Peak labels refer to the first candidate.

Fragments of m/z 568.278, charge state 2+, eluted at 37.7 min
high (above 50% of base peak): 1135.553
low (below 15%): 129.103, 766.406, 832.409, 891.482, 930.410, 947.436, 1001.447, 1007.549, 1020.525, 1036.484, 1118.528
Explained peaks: y(7) at 891.482, y(8) at 1020.525, b(6) at 832.409, b(7) at 947.436, b(7)-NH3 at 930.410, b(8)-NH3 at 1001.447, p at 1135.553
Call: DERRFQDAV (very strong)
Modifications: none; Formula: C47H74N16O17; Matched intensity: 90%; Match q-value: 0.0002; Source protein: ATP-dependent 6-phosphofructokinase, platelet type (PFKP, Q01813); Position in protein: 372-380; Protein's organism: Homo sapiens; Observed mass: 1134.541 Da; Order taken from the database: R3-Q6, A8-V9

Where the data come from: Origin (species): Homo sapiens. Recorded for this sample: strain: HCT116; material: colon cancer cells. Note that the peptides were measured with no protease digestion. Data were collected on Orbitrap Fusion Lumos.